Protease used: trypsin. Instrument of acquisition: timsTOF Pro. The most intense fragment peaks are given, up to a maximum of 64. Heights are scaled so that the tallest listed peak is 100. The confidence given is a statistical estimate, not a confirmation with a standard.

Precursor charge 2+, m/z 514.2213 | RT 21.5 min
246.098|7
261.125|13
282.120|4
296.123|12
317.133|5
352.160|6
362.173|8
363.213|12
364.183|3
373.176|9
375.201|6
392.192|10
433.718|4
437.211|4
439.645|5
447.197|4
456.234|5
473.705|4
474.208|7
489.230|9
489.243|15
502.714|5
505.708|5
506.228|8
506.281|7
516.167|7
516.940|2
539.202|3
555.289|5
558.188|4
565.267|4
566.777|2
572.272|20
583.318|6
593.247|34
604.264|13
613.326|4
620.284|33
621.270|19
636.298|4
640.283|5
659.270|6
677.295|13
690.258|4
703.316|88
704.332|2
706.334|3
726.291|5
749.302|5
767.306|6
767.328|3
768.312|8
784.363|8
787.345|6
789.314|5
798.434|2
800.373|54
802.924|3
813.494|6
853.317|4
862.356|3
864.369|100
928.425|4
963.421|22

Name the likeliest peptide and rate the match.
{"YPM(ox)MNAER": "high, 95%"}

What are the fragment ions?
mz,ion
261.125,b2
375.201,y3
489.243,y4
505.708,precursor-NH3 2+
539.202,b4
620.284,y5
690.258,internal PM(ox)MNAE
749.302,y6-H2O
767.328,y6
800.373,y7-CH4SO
853.317,b7
864.369,y7

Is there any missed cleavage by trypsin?
It has none.